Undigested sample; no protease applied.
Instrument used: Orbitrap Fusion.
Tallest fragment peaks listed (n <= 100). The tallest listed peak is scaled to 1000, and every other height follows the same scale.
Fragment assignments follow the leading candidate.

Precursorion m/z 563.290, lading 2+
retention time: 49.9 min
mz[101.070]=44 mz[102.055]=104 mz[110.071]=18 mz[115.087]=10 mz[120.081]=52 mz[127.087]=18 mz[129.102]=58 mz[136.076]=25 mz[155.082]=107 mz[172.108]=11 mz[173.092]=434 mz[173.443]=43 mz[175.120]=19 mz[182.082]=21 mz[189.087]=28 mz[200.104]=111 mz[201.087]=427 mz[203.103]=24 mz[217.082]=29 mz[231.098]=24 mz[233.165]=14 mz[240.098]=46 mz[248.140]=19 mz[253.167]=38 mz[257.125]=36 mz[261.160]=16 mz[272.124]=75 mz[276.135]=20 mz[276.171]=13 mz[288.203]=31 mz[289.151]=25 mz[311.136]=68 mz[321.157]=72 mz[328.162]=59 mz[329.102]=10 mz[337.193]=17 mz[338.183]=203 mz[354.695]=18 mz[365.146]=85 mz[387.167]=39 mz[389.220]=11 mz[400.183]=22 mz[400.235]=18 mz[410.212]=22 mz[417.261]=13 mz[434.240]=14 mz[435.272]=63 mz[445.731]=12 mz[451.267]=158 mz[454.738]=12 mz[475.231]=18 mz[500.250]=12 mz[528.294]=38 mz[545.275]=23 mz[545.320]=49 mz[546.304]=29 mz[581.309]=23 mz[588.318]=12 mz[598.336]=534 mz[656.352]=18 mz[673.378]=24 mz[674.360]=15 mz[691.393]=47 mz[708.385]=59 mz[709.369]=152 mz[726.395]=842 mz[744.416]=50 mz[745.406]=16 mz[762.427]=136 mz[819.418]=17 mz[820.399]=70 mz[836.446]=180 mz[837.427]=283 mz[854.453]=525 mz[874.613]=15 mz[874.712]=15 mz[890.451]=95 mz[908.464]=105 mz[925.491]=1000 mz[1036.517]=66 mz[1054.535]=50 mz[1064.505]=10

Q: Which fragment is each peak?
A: 182.082 [y1 +Y], 338.183 [y2 +R], 451.267 [y3 +L], 598.336 [y4 +F], 726.395 [y5 +Q], 854.453 [y6 +Q], 925.491 [y7 +A], 1054.535 [y8 +E], 201.087 [b2 +AE], 272.124 [b3 +A], 400.183 [b4 +Q], 321.157 [y2-17], 434.240 [y3-17], 581.309 [y4-17], 709.369 [y5-17], 837.427 [y6-17], 908.464 [y7-17], 454.738 [y7-17^2], 1036.517 [y8-18], 173.092 [a2], 172.108 [int AQ-28], 200.104 [int AQ], 233.165 [int FL-28], 248.140 [int QF-28], 257.125 [int QQ], 261.160 [int FL], 276.135 [int QF], 328.162 [int AQQ], 389.220 [int QFL], 417.261 [int FLR], 475.231 [int AQQF], 545.320 [int QFLR], 101.070 [imm. Q], 102.055 [imm. E], 120.081 [imm. F], 136.076 [imm. Y]

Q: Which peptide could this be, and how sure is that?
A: AEAQQFLRY, 0.99

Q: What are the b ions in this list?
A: b2, b3 and b4.